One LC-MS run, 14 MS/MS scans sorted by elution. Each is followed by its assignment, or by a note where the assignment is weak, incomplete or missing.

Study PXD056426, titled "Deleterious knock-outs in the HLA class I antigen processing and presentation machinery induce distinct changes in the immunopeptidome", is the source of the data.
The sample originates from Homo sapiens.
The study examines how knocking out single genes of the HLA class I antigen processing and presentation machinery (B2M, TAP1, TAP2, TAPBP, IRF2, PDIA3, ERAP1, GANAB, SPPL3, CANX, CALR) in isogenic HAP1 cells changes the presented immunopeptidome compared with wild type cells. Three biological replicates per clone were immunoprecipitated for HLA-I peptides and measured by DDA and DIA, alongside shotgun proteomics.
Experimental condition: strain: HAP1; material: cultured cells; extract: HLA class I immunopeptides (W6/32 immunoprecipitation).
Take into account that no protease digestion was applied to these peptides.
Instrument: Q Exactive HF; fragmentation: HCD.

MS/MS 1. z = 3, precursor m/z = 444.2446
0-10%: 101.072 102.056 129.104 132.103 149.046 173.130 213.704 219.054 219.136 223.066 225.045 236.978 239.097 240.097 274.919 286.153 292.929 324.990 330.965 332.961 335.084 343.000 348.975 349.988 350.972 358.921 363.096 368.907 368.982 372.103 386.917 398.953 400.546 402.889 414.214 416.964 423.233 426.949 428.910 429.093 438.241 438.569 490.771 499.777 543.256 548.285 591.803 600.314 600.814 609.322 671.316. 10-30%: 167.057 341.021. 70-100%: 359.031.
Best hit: REQEQKKANSL
Conf.: probable
PTMs: none
Precursor error: +8.9 ppm
Observed mass: 1329.712 Da
Explained peaks:
immonium Q: 101.07
immonium E: 102.06
y1: 132.10
y2: 219.14
b2: 286.15
b3: 414.21
p-H2O+++: 438.24
p-NH3+++: 438.57
b8-H2O++: 490.77
b8++: 499.78
b4: 543.26
b9-NH3++: 548.29
b10-NH3++: 591.80
b10++: 600.31
b10++ isotope: 600.81
b5: 671.32

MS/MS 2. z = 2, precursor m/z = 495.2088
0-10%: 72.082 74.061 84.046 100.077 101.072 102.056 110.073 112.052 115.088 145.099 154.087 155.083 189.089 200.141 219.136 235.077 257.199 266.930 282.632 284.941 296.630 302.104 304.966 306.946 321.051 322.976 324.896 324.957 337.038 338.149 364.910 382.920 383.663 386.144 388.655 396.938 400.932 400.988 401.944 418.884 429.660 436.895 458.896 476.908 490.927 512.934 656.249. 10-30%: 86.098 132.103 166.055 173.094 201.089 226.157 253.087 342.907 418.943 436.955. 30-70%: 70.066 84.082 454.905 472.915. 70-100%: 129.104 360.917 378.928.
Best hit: AEHGGGM[Oxidation]DSL
Conf.: probable
PTMs: oxidation on M7
Precursor error: +11.1 ppm
Observed mass: 988.403 Da
Explained peaks:
immonium E-H2O: 84.05
immonium L/I: 86.10
immonium E: 102.06
immonium H: 110.07
y1: 132.10
a2: 173.09
b2: 201.09
y2: 219.14
b3: 338.15
b8++: 386.14
b9++: 429.66
b7: 656.25

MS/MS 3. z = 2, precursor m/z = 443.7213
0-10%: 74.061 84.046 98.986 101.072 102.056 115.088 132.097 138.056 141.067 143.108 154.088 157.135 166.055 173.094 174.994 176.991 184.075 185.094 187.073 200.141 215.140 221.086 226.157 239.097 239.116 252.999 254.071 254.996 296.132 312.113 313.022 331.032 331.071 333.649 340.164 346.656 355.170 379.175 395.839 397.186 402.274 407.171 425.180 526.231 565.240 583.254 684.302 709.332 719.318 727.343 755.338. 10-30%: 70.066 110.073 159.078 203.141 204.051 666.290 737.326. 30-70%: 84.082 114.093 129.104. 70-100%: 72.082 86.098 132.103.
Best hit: GETHTGTAL
Conf.: confident
PTMs: none
Precursor error: +10.0 ppm
Observed mass: 885.428 Da
Explained peaks:
immonium T: 74.06
immonium E-H2O: 84.05
immonium L/I: 86.10
immonium E: 102.06
immonium H: 110.07
y1-H2O: 114.09
y1: 132.10
a2: 159.08
b2: 187.07
y2: 203.14
b7-H2O++: 333.65
int THT: 340.16
a4: 397.19
b4-H2O: 407.17
b4: 425.18
b5: 526.23
b6-H2O: 565.24
b6: 583.25
b7-H2O: 666.29
b7: 684.30
a8: 727.34
b8-H2O: 737.33
b8: 755.34

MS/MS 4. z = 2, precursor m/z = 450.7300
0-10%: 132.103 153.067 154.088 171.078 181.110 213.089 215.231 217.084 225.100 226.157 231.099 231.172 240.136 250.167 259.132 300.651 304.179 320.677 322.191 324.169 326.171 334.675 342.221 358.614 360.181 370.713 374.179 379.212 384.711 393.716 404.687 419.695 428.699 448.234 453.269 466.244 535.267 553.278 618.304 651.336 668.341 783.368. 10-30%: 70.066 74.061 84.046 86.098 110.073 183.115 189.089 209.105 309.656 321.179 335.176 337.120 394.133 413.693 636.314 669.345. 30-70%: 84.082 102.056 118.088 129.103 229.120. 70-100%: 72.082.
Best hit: HAIGSSTEV
Conf.: confident
PTMs: none
Precursor error: +11.7 ppm
Observed mass: 899.445 Da
Explained peaks:
immonium V: 72.08
immonium T: 74.06
immonium E-H2O: 84.05
immonium L/I: 86.10
immonium E: 102.06
immonium H: 110.07
y1: 118.09
a2: 181.11
b2: 209.11
y2-H2O: 229.12
b3-H2O: 304.18
b3: 322.19
b4: 379.21
b5-H2O: 448.23
b5: 466.24
b6-H2O: 535.27
b6: 553.28
b7-H2O: 636.31
b8: 783.37

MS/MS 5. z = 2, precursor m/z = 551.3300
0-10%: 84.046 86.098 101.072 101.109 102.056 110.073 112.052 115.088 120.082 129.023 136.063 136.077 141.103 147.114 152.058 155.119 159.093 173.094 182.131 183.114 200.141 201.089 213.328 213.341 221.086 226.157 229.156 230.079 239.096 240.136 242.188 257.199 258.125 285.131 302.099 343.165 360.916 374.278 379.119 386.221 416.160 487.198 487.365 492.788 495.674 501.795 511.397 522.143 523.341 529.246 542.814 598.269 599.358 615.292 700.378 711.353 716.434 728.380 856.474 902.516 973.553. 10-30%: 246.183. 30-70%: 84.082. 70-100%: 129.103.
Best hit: KAWNDIKKV
Conf.: confident
PTMs: none
Precursor error: +10.2 ppm
Observed mass: 1100.645 Da
Explained peaks:
immonium K-NH3: 84.08
immonium L/I: 86.10
a1: 101.11
immonium W: 159.09
b2-H2O: 182.13
b2-NH3: 183.11
b2: 200.14
y2-NH3: 229.16
y2: 246.18
int NDI: 343.17
y3: 374.28
b3: 386.22
int WND: 416.16
int AWND: 487.20
y4: 487.37
b8++: 492.79
int WNDI: 529.25
p-NH3++: 542.81
b5-NH3: 598.27
b5: 615.29
a6: 700.38
b6-NH3: 711.35
y6: 716.43
b6: 728.38
b7: 856.47
y7: 902.52
y8: 973.55

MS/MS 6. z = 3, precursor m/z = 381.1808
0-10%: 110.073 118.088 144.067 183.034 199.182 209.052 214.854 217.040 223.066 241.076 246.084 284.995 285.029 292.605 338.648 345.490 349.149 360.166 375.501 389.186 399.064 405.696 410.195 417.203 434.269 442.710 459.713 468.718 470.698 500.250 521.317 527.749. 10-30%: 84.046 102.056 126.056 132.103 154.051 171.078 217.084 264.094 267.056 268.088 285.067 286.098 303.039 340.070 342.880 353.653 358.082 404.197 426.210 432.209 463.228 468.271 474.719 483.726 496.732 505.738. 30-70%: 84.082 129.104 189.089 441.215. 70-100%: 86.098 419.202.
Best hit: SEVFVFGDEN-[Amidated]
Conf.: possible
Observed mass: 1140.521 Da
Explained peaks:
immonium E-H2O: 84.05
immonium E: 102.06
a2: 189.09
b2: 217.08
p-NH3+++: 375.50
b4: 463.23

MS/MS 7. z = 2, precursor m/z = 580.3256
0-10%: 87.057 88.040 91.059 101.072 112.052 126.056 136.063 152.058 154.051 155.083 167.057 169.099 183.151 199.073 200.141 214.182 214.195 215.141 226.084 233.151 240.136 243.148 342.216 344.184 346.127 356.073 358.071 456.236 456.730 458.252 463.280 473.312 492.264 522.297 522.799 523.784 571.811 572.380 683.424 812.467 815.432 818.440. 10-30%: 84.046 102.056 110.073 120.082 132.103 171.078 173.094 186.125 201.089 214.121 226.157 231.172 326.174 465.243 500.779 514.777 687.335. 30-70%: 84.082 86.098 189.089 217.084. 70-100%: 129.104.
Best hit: SEENKVKNVL
Conf.: confident
PTMs: none
Precursor error: +10.5 ppm
Observed mass: 1158.637 Da
Explained peaks:
immonium E-H2O: 84.05
immonium K-NH3: 84.08
immonium L/I: 86.10
immonium N: 87.06
immonium E: 102.06
y1: 132.10
a2: 189.09
b2-H2O: 199.07
b2: 217.08
y2: 231.17
int NKV: 342.22
b3: 346.13
b8-H2O++: 456.24
b8-NH3++: 456.73
y8-H2O++: 463.28
b8++: 465.24
y4: 473.31
b9++: 514.78
p-NH3++: 571.81
y5: 572.38
b6: 687.34
b7: 815.43

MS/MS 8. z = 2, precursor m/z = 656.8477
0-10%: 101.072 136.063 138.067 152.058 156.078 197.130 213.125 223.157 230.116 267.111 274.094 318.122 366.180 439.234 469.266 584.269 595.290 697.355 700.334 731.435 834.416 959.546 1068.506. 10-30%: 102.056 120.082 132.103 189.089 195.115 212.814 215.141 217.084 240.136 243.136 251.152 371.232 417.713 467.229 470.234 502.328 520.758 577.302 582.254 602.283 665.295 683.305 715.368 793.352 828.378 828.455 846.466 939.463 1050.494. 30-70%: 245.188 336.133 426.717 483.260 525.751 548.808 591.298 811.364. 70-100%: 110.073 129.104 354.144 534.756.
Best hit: SEHLDTQKELL
Conf.: confident
PTMs: none
Precursor error: +10.5 ppm
Observed mass: 1311.681 Da
Explained peaks:
immonium Q: 101.07
immonium E: 102.06
immonium H: 110.07
y1: 132.10
a2: 189.09
int EL-CO: 215.14
b2: 217.08
int HL-CO: 223.16
int TQ: 230.12
int EL: 243.14
y2: 245.19
int HL: 251.15
int EH: 267.11
b3-H2O: 336.13
b3: 354.14
int HLD: 366.18
int KEL: 371.23
a4: 439.23
b4: 467.23
b8++: 470.23
y4: 502.33
b9-H2O++: 525.75
b9++: 534.76
y9++: 548.81
b5: 582.25
b10++: 591.30
b6-H2O: 665.30
b6: 683.31
y6: 731.44
b7-H2O: 793.35
b7: 811.36
y7-H2O: 828.46
y7: 846.47
b8: 939.46
y8: 959.55
b9-H2O: 1050.49
b9: 1068.51

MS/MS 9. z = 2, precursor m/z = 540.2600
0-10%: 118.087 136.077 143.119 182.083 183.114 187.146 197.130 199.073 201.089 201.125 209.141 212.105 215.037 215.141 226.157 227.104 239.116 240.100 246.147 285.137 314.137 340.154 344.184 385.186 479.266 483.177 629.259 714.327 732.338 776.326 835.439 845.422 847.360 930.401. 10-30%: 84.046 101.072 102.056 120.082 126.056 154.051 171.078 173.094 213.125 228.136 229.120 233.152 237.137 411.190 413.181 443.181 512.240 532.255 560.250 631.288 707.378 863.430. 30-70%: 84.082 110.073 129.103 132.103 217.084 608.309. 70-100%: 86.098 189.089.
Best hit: SESSTHFATL
Conf.: confident
PTMs: none
Precursor error: +11.4 ppm
Observed mass: 1078.505 Da
Explained peaks:
immonium E-H2O: 84.05
immonium L/I: 86.10
immonium E: 102.06
immonium H: 110.07
immonium F: 120.08
y1: 132.10
int AT: 173.09
a2: 189.09
b2-H2O: 199.07
y2-H2O: 215.14
b2: 217.08
y2: 233.15
int TH: 239.12
int HF: 285.14
int SSTH: 413.18
b6: 629.26
b7: 776.33
y8-H2O: 845.42
b8: 847.36
y8: 863.43
b9-H2O: 930.40

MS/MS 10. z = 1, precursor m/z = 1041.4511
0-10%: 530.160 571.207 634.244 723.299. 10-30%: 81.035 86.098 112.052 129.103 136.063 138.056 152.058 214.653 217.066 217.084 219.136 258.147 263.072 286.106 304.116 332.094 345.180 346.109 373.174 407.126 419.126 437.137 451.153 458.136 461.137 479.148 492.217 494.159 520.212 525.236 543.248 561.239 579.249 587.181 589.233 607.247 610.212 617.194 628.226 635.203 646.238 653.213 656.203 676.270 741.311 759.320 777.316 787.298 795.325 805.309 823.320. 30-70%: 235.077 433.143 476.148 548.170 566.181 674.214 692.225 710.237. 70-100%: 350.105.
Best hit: SESM[Oxidation]DSGISL
Conf.: confident
PTMs: oxidation on M4
Precursor error: +10.2 ppm
Observed mass: 1040.444 Da
Explained peaks:
immonium L/I: 86.10
b2: 217.08
y2: 219.14
int SGI: 258.15
b3: 304.12
int SM[Oxidation]D-H2O: 332.09
int SGIS: 345.18
int SM[Oxidation]D: 350.11
int DSGI: 373.17
int M[Oxidation]DSG: 407.13
int SM[Oxidation]DS: 437.14
b4: 451.15
int ESM[Oxidation]D: 479.15
b5-H2O: 548.17
b5: 566.18
b6-H2O: 635.20
b7-CH4SO: 646.24
b6: 653.21
b7-H2O: 692.23
b7: 710.24
b8-CH4SO: 759.32
a8: 795.33
b8-H2O: 805.31
b8: 823.32

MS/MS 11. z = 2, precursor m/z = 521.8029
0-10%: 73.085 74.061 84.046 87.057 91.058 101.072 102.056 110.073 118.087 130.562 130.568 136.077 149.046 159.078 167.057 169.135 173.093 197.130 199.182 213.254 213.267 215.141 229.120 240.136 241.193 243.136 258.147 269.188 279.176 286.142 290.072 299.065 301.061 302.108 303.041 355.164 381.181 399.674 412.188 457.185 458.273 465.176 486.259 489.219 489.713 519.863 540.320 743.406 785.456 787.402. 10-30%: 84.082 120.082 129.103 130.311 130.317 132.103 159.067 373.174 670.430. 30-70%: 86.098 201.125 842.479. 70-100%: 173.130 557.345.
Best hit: SLGDIPVSRV
Conf.: confident
PTMs: none
Precursor error: +9.0 ppm
Observed mass: 1041.591 Da
Explained peaks:
immonium L/I: 86.10
y1: 118.09
int PV-CO: 169.14
a2: 173.13
int PV: 197.13
b2: 201.13
int DI: 229.12
b3-H2O: 240.14
b3: 258.15
y5++: 279.18
int LGD: 286.14
b4-H2O: 355.16
b4: 373.17
b5: 486.26
y5-NH3: 540.32
y5: 557.35
y6: 670.43
y7: 785.46
y8: 842.48

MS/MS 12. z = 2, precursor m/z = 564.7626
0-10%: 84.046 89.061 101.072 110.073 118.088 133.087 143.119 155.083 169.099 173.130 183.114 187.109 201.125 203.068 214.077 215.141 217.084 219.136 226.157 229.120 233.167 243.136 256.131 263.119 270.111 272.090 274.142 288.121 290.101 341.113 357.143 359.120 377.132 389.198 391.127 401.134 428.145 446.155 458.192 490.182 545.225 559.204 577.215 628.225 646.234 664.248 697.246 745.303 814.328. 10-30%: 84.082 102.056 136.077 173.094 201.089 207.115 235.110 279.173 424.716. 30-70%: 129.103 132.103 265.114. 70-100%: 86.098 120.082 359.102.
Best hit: AESSDSSVSFI
Conf.: confident
PTMs: none
Precursor error: +11.0 ppm
Observed mass: 1127.511 Da
Explained peaks:
immonium E-H2O: 84.05
immonium L/I: 86.10
immonium E: 102.06
immonium F: 120.08
y1: 132.10
int SV-H2O: 169.10
a2: 173.09
int SV: 187.11
b2: 201.09
int SD: 203.07
int SF-CO: 207.12
int ES: 217.08
int SF: 235.11
int SSV-H2O: 256.13
b3-H2O: 270.11
int SSD-H2O: 272.09
int SSV: 274.14
y2: 279.17
b3: 288.12
int SSD: 290.10
b4-H2O: 357.14
int SSDS: 377.13
b5: 490.18
b6-H2O: 559.20
b6: 577.22
b7-H2O: 646.23
b7: 664.25
b8-H2O: 745.30

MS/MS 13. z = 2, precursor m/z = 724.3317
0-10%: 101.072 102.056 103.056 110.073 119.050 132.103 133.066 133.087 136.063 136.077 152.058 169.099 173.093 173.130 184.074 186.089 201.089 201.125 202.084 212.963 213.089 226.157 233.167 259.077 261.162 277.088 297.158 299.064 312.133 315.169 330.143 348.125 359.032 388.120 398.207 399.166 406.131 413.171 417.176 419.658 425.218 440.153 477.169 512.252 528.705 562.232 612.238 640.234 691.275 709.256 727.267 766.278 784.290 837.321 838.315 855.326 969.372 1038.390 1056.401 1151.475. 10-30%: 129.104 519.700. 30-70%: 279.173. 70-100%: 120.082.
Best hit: AEM[Oxidation]EYSGANSIFL
Conf.: confident
PTMs: oxidation on M3
Precursor error: +10.5 ppm
Observed mass: 1446.649 Da
Explained peaks:
immonium E: 102.06
immonium F: 120.08
y1: 132.10
immonium Y: 136.08
a2: 173.09
int SI-CO: 173.13
int NS-H2O: 184.07
int AN: 186.09
b2: 201.09
int SI: 201.13
int NS: 202.08
int EM[Oxidation]-H2O: 259.08
y2-H2O: 261.16
int EM[Oxidation]: 277.09
y2: 279.17
int NSI-H2O: 297.16
int NSI: 315.17
int SGAN: 330.14
b3: 348.13
int EM[Oxidation]E-H2O: 388.12
int EM[Oxidation]E: 406.13
b4-CH4SO: 413.17
int M[Oxidation]EY: 440.15
b4: 477.17
a5: 612.24
b5: 640.23
b6-H2O: 709.26
b6: 727.27
b7-H2O: 766.28
b7: 784.29
b8-H2O: 837.32
b8-H2O isotope: 838.32
b8: 855.33
b9: 969.37
b10-H2O: 1038.39
b10: 1056.40
b11-H2O: 1151.48

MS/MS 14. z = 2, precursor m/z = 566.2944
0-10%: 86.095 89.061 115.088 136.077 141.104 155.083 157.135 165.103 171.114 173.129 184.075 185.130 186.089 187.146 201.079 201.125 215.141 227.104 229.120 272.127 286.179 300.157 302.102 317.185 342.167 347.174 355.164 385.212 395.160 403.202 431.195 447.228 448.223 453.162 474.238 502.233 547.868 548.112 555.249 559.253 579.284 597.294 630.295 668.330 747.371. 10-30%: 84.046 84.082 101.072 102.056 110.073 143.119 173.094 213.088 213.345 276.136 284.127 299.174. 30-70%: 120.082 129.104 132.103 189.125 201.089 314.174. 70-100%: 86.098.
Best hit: AEIAPDAFQGL
Conf.: confident
PTMs: none
Precursor error: +11.9 ppm
Observed mass: 1130.574 Da
Explained peaks:
immonium E-H2O: 84.05
immonium L/I: 86.10
immonium Q: 101.07
immonium E: 102.06
immonium F: 120.08
y1: 132.10
int IA-CO: 157.14
y2-H2O: 171.11
a2: 173.09
int IA: 185.13
int QG: 186.09
y2: 189.13
b2: 201.09
int PD: 213.09
int FQ: 276.14
int APD: 284.13
a3: 286.18
y3-H2O: 299.17
y3-NH3: 300.16
b3: 314.17
y3: 317.19
int AFQ: 347.17
int APDA: 355.16
b4: 385.21
int PDAF: 431.20
y4-NH3: 447.23
int PDAFQ: 559.25
b6-H2O: 579.28
b6: 597.29
b7: 668.33
y7: 747.37